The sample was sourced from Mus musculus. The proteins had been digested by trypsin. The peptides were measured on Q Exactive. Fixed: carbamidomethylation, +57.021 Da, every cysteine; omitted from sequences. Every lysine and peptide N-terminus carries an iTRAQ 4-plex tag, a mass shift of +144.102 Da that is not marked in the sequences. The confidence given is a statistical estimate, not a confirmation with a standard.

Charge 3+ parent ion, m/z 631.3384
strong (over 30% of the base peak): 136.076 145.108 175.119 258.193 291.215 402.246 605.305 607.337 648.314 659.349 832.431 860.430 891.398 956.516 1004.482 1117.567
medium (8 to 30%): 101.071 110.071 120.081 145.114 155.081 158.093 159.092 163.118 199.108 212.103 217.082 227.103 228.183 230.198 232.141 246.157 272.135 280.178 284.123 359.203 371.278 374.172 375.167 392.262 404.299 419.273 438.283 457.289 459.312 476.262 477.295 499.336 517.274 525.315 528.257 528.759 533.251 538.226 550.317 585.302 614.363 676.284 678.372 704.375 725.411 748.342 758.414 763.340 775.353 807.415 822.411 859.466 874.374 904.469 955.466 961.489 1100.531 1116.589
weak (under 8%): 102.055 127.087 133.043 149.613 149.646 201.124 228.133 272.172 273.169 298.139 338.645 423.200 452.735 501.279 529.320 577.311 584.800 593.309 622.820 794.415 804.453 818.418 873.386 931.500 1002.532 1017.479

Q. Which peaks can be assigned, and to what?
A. {"291.215": "y1", "419.273": "y2", "550.317": "y3", "607.337": "y4", "678.372": "y5", "807.415": "y6", "904.469": "y7", "452.735": "y7^2", "961.489": "y8", "232.141": "b1", "476.262": "b3", "605.305": "b4", "704.375": "b5", "832.431": "b6", "931.500": "b7", "402.246": "y2-NH3", "822.411": "y14-NH3^2", "577.311": "a4", "284.123": "int. GPE", "298.139": "int. PEA", "374.172": "int. PFE", "101.071": "immonium Q", "102.055": "immonium E", "120.081": "immonium F", "145.108": "tag ion"}

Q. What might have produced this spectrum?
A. SPFEVQVGPEAGMQK
Confidence: highly likely
Lower-ranked matches: none

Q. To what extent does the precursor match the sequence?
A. The m/z calculates to 631.3324, so the error is +9.5 ppm.